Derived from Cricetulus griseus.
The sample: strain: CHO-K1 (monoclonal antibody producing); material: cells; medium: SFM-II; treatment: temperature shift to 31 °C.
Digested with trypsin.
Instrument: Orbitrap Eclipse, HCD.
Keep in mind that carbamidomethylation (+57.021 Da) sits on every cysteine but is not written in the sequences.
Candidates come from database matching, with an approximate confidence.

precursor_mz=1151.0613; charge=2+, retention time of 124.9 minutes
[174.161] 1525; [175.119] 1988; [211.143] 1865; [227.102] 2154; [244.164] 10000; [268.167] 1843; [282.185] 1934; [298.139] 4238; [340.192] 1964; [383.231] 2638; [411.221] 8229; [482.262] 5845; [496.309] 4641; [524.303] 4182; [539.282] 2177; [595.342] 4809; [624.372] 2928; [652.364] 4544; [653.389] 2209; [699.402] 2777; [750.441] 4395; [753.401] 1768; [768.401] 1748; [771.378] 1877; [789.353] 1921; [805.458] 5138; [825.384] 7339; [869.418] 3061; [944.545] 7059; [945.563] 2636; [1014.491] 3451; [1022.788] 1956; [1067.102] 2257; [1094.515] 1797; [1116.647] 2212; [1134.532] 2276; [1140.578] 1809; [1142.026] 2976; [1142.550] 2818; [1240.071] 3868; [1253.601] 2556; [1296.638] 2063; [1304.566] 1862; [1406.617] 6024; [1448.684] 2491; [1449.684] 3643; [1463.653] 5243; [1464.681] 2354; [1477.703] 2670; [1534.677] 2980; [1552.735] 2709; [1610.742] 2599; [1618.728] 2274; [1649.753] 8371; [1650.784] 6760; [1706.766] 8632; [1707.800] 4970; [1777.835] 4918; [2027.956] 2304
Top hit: IPEALAGPPSDFGLFLSDDDPK 99%
Modified residues: none; Formula: C105H157N23O35; Calculated monoisotopic mass: 2300.1212 Da; Precursor error: -5.7 ppm; Bonds covered: 11 of 21; Species: Cricetulus griseus; Precursor neutral mass: 2300.108 Da; Stretches of unproven order: P9-D11, F12-F15, L16-D20, P21-K22
Assignments:
y_2+ +PK 244.164
y_7+ 789.353
y_11+ 1253.601
y_14+ +PSD 1552.735
y_15+ +P 1649.753
y_15++ 825.384
y_16+ +G 1706.766
y_17+ +A 1777.835
y_21++ 1094.515
b_2+ +IP 211.143
b_3+ +E 340.192
b_4+ +A 411.221
b_5+ +L 524.303
b_6+ +A 595.342
b_7+ +G 652.364
y_14-H2O+ 1534.677
a_5+ 496.309
a_7+ 624.372
parent-NH3++ 1142.550
PEA internal 298.139
PEALA internal 482.262
PEALAG internal 539.282